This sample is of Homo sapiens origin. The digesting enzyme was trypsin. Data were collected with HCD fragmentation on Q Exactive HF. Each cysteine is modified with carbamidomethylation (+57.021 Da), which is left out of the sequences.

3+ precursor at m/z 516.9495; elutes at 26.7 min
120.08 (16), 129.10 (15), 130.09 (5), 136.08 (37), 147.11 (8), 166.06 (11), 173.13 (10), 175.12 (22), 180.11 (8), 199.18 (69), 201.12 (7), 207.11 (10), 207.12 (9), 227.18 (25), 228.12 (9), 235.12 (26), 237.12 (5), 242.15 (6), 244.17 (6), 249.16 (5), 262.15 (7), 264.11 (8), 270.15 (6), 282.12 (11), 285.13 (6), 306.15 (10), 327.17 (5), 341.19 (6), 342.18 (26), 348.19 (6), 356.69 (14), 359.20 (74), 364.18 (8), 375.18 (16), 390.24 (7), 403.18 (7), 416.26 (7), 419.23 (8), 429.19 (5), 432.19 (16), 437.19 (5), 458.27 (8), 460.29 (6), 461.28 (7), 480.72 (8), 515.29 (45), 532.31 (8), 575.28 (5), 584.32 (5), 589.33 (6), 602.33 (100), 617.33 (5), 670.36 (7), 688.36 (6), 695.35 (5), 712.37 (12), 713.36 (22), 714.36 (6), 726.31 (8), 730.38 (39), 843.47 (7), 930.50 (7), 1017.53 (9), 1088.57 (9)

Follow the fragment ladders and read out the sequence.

With a charge of 3+, the precursor at m/z 516.9495 amounts to 1547.827 Da as a neutral molecule.

y series, read from the C-terminus, starting from water plus a proton (19.018):
y1 175.12: +156.10 = R
y2 262.15: +87.03 = S
y3 359.20: +97.05 = P
y4 458.27: +99.07 = V
y5 515.29: +57.02 = G
y6 602.33: +87.04 = S
y7 730.38: +128.05 = Q
y8 843.47: +113.09 = L/I
y9 930.50: +87.03 = S
y10 1017.53: +87.03 = S
y11 1088.57: +71.04 = A
Subtract the last y ion from the whole peptide (MH+): 460.26 = a gap of unknown composition

b-ion series, N-terminus onward, starting at 1.007 (a proton):
b2 227.18: +226.17 = perhaps L/I + L/I
b3 390.24: +163.06 = Y
b4 461.28: +71.04 = A
b5 532.31: +71.03 = A

From these steps alone: <gap 226.17>YAASSLQSGVPSR. Mass does not tell L from I, so L stands for either.

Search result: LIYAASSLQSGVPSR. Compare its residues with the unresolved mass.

LI weighs 226.168, for the gap of 226.17.
Its calculated mass is 1547.831 Da, and the precursor gives 1547.827.

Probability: 99%
Peak annotations:
136.08 → Imm-Y
173.13 → internal-SL-CO
175.12 → y_1
180.11 → y_3++
199.18 → a_2
201.12 → internal-SL
227.18 → b_2
242.15 → internal-LQ
262.15 → y_2
306.15 → internal-YAA
341.19 → y_3-H2O
342.18 → y_3-NH3
348.19 → internal-IYA
356.69 → y_7-H2O++
359.20 → y_3
390.24 → b_3
419.23 → internal-IYAA
458.27 → y_4
461.28 → b_4
515.29 → y_5
532.31 → b_5
584.32 → y_6-H2O
602.33 → y_6
688.36 → b_7-H2O
712.37 → y_7-H2O
713.36 → y_7-NH3
730.38 → y_7
843.47 → y_8
930.50 → y_9
1017.53 → y_10
1088.57 → y_11